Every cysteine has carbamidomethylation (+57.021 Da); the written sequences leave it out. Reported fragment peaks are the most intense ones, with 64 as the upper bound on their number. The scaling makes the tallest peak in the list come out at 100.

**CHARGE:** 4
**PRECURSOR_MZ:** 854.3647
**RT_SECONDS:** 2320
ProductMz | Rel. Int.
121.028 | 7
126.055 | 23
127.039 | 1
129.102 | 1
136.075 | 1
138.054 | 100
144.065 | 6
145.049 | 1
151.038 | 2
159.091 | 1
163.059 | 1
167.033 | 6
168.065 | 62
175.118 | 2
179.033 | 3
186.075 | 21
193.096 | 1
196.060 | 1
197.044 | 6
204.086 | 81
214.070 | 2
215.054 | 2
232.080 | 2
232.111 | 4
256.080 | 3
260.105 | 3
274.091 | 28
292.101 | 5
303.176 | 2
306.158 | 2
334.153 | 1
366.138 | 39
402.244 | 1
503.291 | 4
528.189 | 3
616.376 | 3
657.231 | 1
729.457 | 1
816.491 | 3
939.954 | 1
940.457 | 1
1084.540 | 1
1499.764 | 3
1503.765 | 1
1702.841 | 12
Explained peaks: 136.075 -> imm Y | 138.054 -> oxonium HexNAc fragment | 144.065 -> oxonium HexNAc fragment | 168.065 -> oxonium HexNAc-2H2O | 175.118 -> y1 | 186.075 -> oxonium HexNAc-H2O | 204.086 -> oxonium HexNAc | 232.111 -> a2 | 260.105 -> b2 | 274.091 -> oxonium NeuAc-H2O | 292.101 -> oxonium NeuAc | 303.176 -> y2 | 366.138 -> oxonium HexHexNAc | 402.244 -> y3 | 503.291 -> y4 | 528.189 -> oxonium Hex2HexNAc | 616.376 -> y5 | 657.231 -> oxonium HexHexNAcNeuAc | 729.457 -> y6 | 816.491 -> y7 | 1499.764 -> Y0 | 1702.841 -> Y1
Assignment: CVYN(HexNAc4Hex5NeuAc1)FSILTVQR via the M+1 peak (highly likely, 90%)
Chemical formula: C140H225N23O72S
Theoretical neutral mass: 3412.4373 Da
Bond coverage: 8 of 11
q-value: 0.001
Measured neutral mass: 3413.430 Da (M+1 peak)

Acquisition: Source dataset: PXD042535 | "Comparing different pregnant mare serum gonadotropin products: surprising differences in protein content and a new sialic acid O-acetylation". Organism: Equus caballus. Enzyme: trypsin. The data come from Q Exactive.